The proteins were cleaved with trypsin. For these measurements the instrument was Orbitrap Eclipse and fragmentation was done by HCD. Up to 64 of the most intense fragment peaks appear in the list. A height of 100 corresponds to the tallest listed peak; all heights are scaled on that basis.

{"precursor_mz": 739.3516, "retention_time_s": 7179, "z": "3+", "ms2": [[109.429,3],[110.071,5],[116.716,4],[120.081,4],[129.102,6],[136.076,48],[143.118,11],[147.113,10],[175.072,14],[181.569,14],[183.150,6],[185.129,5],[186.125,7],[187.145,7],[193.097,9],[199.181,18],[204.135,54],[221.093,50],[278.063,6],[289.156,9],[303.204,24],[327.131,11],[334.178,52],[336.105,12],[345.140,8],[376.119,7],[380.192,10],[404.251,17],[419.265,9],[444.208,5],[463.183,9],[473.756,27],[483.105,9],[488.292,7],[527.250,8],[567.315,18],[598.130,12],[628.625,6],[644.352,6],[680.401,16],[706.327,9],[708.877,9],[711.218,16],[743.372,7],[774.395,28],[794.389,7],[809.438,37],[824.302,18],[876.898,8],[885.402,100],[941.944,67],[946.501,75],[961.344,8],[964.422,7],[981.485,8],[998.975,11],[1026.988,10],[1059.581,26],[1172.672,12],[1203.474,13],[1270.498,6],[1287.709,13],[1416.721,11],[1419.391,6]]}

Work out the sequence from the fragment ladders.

A precursor at m/z 739.3516 with charge 3+ means a neutral mass of 2215.033 Da.

y series from the C-terminal end, starting value H2O + H+ (19.018):
y1 147.113: +128.095 = K
y2 204.135: +57.022 = G
y3 303.204: +99.069 = V
y4 404.251: +101.047 = T
y5 567.315: +163.064 = Y
y6 680.401: +113.086 = L/I
y7 809.438: +129.037 = E
y8 946.501: +137.063 = H
y9 1059.581: +113.080 = L/I
y10 1172.672: +113.091 = L/I
y11 1287.709: +115.037 = D
Delta (MH+ - last y): 928.33 = residues not identified by this step

Take a proton (1.007) as the start and read the b series from the N-terminus:
b2 221.093: +220.086 = a gap that may be G + Y (this step gives no order)
b3 334.178: +113.085 = L/I

Between the cleavages of b 334.178 and y 1287.709, by the precursor mass: 595.16 = residues not identified by this step

The steps fix [220.086]L[595.16]DLLHELYTVGK, where a mass stands for residues that they leave open. L = Leu or Ile.

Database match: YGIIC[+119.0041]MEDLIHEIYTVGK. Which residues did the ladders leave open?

220.086 Da is YG, whose residues add up to 220.085.
595.16 Da is IC[+119.0041]ME, whose residues add up to 595.180.
Its calculated mass is 2215.036 Da, and the precursor gives 2215.033.

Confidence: 90%
What each peak is:
ion	m/z
imm(H)	110.071
y1-H2O	129.102
imm(Y)	136.076
y1	147.113
y2-H2O	186.125
a2	193.097
y2	204.135
b2	221.093
y3	303.204
b3	334.178
int IC[+119.0041]	336.105
int MED	376.119
int IHE	380.192
y4	404.251
y8 2+	473.756
int C[+119.0041]ME	483.105
y5	567.315
int C[+119.0041]MED	598.130
y11 2+	644.352
y6	680.401
y12 2+	708.877
y13 2+	774.395
y7	809.438
y14 2+	885.402
y15 2+	941.944
y8	946.501
y17 2+	1026.988
y9	1059.581
y10	1172.672
y11	1287.709